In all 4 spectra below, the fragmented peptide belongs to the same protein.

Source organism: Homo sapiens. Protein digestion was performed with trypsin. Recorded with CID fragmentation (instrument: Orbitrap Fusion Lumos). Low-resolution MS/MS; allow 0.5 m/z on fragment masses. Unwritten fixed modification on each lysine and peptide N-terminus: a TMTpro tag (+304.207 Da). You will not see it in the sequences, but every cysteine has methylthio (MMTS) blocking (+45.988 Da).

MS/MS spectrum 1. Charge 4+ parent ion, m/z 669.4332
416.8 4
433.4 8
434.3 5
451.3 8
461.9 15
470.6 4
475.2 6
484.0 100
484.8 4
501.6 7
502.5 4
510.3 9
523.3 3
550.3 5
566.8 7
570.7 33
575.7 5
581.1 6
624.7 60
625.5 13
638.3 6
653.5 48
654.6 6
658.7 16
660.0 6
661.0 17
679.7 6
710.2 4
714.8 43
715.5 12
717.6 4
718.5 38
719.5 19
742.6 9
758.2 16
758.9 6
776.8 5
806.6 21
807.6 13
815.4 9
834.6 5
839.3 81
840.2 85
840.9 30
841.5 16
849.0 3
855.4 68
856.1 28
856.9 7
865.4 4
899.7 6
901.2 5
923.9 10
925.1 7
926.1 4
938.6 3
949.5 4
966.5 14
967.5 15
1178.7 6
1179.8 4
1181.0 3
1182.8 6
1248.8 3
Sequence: QKTPPPVAPKPAVK
Confidence: 99%
Labelled peaks:
416.8 4 ?
433.4 8 ?
434.3 5 ?
451.3 8 y1
461.9 15 ?
470.6 4 ?
475.2 6 ?
484.0 100 b3^2
484.8 4 ?
501.6 7 ?
502.5 4 ?
510.3 9 ?
523.3 3 ?
550.3 5 y2
566.8 7 ?
570.7 33 y11^3
575.7 5 ?
581.1 6 ?
624.7 60 y6^2
625.5 13 ?
638.3 6 ?
653.5 48 b10^3
654.6 6 ?
658.7 16 ?
660.0 6 y7^2
661.0 17 ?
679.7 6 ?
710.2 4 ?
714.8 43 b8^2
715.5 12 ?
717.6 4 ?
718.5 38 y4
719.5 19 y4 isotope
742.6 9 ?
758.2 16 y9^2
758.9 6 ?
776.8 5 ?
806.6 21 y10^2
807.6 13 ?
815.4 9 ?
834.6 5 ?
839.3 81 ?
840.2 85 ?
840.9 30 ?
841.5 16 ?
849.0 3 ?
855.4 68 y11^2
856.1 28 ?
856.9 7 ?
865.4 4 ?
899.7 6 ?
901.2 5 ?
923.9 10 ?
925.1 7 ?
926.1 4 ?
938.6 3 a3
949.5 4 ?
966.5 14 b3
967.5 15 ?
1178.7 6 ?
1179.8 4 ?
1181.0 3 ?
1182.8 6 ?
1248.8 3 ?

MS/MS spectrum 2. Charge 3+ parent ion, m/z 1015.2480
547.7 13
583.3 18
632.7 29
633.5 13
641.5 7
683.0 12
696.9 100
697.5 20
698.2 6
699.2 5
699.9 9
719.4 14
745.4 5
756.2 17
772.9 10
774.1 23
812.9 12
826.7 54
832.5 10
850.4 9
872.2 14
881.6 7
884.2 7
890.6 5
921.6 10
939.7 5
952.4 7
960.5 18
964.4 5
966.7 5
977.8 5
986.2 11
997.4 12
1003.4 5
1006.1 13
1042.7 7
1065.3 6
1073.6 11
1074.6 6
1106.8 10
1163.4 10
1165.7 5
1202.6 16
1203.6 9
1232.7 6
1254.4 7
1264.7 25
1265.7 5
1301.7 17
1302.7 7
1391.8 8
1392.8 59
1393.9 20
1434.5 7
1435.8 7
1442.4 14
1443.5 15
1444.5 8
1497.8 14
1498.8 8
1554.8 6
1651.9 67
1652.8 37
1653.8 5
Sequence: EKVEAVQPGPVVELQLSLSQER
Confidence: 99%
Labelled peaks:
547.7 13 b4^2
583.3 18 b5^2
632.7 29 ?
633.5 13 ?
641.5 7 ?
683.0 12 ?
696.9 100 b7^2
697.5 20 ?
698.2 6 ?
699.2 5 ?
699.9 9 ?
719.4 14 y6
745.4 5 b8^2
756.2 17 ?
772.9 10 ?
774.1 23 b9^2
812.9 12 ?
826.7 54 y15^2
832.5 10 y7
850.4 9 ?
872.2 14 b11^2
881.6 7 y16-H2O^2
884.2 7 ?
890.6 5 y16^2
921.6 10 b12^2
939.7 5 ?
952.4 7 ?
960.5 18 y8
964.4 5 ?
966.7 5 ?
977.8 5 ?
986.2 11 b13^2
997.4 12 ?
1003.4 5 ?
1006.1 13 ?
1042.7 7 b14^2
1065.3 6 ?
1073.6 11 y9
1074.6 6 y9 isotope
1106.8 10 b15^2
1163.4 10 b16^2
1165.7 5 b5
1202.6 16 y10
1203.6 9 y10 isotope
1232.7 6 ?
1254.4 7 b18-H2O^2
1264.7 25 b6
1265.7 5 b6 isotope
1301.7 17 y11
1302.7 7 y11 isotope
1391.8 8 ?
1392.8 59 b7
1393.9 20 b7 isotope
1434.5 7 ?
1435.8 7 b21^2
1442.4 14 ?
1443.5 15 ?
1444.5 8 ?
1497.8 14 y13
1498.8 8 y13 isotope
1554.8 6 y14
1651.9 67 y15
1652.8 37 y15 isotope
1653.8 5 ?

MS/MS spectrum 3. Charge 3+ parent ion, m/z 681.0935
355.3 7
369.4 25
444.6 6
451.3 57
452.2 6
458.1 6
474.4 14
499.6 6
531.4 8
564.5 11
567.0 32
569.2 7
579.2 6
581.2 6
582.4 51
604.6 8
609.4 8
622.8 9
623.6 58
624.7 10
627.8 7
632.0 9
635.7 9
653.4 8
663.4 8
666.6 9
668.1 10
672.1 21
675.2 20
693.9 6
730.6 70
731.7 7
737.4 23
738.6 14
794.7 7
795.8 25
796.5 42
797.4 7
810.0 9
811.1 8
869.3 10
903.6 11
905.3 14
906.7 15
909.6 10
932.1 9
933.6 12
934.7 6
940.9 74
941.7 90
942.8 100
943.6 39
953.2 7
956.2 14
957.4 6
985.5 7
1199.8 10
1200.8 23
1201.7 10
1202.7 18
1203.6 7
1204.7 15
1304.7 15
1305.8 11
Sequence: KPLNALDVMK
Confidence: 99%
Labelled peaks:
355.3 7 ?
369.4 25 b1^2
444.6 6 ?
451.3 57 y1
452.2 6 y1 isotope
458.1 6 ?
474.4 14 b3^2
499.6 6 ?
531.4 8 b4^2
564.5 11 ?
567.0 32 b5^2
569.2 7 ?
579.2 6 ?
581.2 6 ?
582.4 51 y2
604.6 8 y8^2
609.4 8 ?
622.8 9 ?
623.6 58 b6^2
624.7 10 ?
627.8 7 ?
632.0 9 ?
635.7 9 ?
653.4 8 ?
663.4 8 y3-H2O
666.6 9 ?
668.1 10 ?
672.1 21 b7-H2O^2
675.2 20 prec-H2O^3
693.9 6 ?
730.6 70 b8^2
731.7 7 ?
737.4 23 b1
738.6 14 b1 isotope
794.7 7 ?
795.8 25 ?
796.5 42 y4
797.4 7 y4 isotope
810.0 9 ?
811.1 8 ?
869.3 10 ?
903.6 11 ?
905.3 14 ?
906.7 15 ?
909.6 10 y5
932.1 9 ?
933.6 12 ?
934.7 6 ?
940.9 74 ?
941.7 90 ?
942.8 100 ?
943.6 39 ?
953.2 7 ?
956.2 14 ?
957.4 6 ?
985.5 7 ?
1199.8 10 ?
1200.8 23 ?
1201.7 10 ?
1202.7 18 ?
1203.6 7 ?
1204.7 15 ?
1304.7 15 y9
1305.8 11 y9 isotope

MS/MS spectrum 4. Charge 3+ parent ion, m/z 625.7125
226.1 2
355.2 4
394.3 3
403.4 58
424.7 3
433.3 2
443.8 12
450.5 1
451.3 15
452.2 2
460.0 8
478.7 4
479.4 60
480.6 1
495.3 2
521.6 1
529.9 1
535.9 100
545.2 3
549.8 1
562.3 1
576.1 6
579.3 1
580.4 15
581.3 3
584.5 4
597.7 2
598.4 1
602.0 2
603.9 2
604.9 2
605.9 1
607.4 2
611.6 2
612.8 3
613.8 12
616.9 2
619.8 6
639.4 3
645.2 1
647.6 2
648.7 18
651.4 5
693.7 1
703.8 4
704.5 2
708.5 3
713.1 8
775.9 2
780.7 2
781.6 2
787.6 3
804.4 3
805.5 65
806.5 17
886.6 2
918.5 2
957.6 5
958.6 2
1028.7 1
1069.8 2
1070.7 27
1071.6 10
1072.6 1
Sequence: GASGPLVALPGAEK
Confidence: 99%
Labelled peaks:
226.1 2 ?
355.2 4 ?
394.3 3 ?
403.4 58 y5^2
424.7 3 ?
433.3 2 ?
443.8 12 b7^2
450.5 1 ?
451.3 15 y1
452.2 2 y1 isotope
460.0 8 y6^2
478.7 4 ?
479.4 60 b8^2
480.6 1 ?
495.3 2 ?
521.6 1 ?
529.9 1 ?
535.9 100 b9^2
545.2 3 ?
549.8 1 ?
562.3 1 ?
576.1 6 ?
579.3 1 ?
580.4 15 y2
581.3 3 y2 isotope
584.5 4 b10^2
597.7 2 ?
598.4 1 ?
602.0 2 ?
603.9 2 b11-H2O^2
604.9 2 ?
605.9 1 ?
607.4 2 ?
611.6 2 ?
612.8 3 b11^2
613.8 12 ?
616.9 2 ?
619.8 6 prec-H2O^3
639.4 3 b12-H2O^2
645.2 1 ?
647.6 2 ?
648.7 18 b12^2
651.4 5 y3
693.7 1 ?
703.8 4 ?
704.5 2 ?
708.5 3 y4
713.1 8 b13^2 or y12-H2O^2
775.9 2 ?
780.7 2 ?
781.6 2 ?
787.6 3 ?
804.4 3 ?
805.5 65 y5
806.5 17 y5 isotope
886.6 2 b7
918.5 2 ?
957.6 5 b8
958.6 2 b8 isotope
1028.7 1 ?
1069.8 2 ?
1070.7 27 b9
1071.6 10 b9 isotope
1072.6 1 ?

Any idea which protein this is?
Synaptopodin-2 (SYNPO2, Q9UMS6).

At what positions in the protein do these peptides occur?
EKVEAVQPGPVVELQLSLSQER (186-207), GASGPLVALPGAEK (210-223), QKTPPPVAPKPAVK (753-766), KPLNALDVMK (957-966).

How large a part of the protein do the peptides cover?
Out of 1093 residues, 60; that is 5%.